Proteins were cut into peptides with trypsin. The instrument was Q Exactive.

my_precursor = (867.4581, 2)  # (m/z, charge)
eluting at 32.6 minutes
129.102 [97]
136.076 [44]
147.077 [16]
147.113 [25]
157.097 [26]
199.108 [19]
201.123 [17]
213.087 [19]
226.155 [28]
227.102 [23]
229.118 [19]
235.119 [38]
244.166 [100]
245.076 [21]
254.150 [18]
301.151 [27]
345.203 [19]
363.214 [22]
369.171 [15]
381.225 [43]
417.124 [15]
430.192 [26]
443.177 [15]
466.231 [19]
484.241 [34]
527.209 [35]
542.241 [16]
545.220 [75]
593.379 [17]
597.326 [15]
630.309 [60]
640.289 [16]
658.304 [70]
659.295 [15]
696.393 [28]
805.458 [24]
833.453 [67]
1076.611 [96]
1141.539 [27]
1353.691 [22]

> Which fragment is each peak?
244.17 y2 | 129.10 y1-18 | 1076.61 y10 | 545.22 b5 | 658.30 b6 | 630.31 a6 | 381.23 y3 | 235.12 internal HP | 527.21 b5-18 | 484.24 internal PGLTD | 226.16 y2-18 | 1141.54 b11 | 301.15 b3 | 430.19 b4 | 147.11 y1 | 363.21 y3-18 | 1353.69 b13 | 245.08 internal DE | 229.12 internal DI | 593.38 y5 | 201.12 internal DI-28 | 640.29 b6-18 | 597.33 internal PGLTDI | 417.12 internal GDED

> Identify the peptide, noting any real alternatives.
- KGDEDIPGLTDIVHPK (prob. 99%)

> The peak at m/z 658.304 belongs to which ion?
The signal at m/z 658.304 corresponds to b6, namely the first 6 residues (KGDEDI), charge 1+.

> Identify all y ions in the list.
y1, y2, y3, y5 and y10.

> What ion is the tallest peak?
mz=244.166; ion=y2; description=the last 2 residues (PK), charge 1+